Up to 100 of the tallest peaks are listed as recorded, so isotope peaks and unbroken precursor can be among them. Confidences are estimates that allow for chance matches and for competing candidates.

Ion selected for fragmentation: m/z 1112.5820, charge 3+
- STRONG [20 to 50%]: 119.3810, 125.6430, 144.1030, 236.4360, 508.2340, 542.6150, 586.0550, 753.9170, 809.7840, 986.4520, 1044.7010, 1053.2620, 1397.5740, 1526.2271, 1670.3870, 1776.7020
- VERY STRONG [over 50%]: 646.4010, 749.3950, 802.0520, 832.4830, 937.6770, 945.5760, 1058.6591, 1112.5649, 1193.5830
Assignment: (itraq8)-DLIWLLYDTSLLTSGFSLDEPATFASR
Estimated probability: 60%
Lower-ranked matches: none found
Observed mass: 3334.724 Da
Fragment ions: 945.5760 -> b5; 1058.6591 -> b6; 749.3950 -> y7; 646.4010 -> b3; 832.4830 -> b4; 1193.5830 -> y11

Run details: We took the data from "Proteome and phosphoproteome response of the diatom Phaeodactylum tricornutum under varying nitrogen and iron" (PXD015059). Biological source: Phaeodactylum tricornutum. Experimental condition: material: cells. Proteolysis was carried out with trypsin. For these measurements the instrument was LTQ Orbitrap Velos.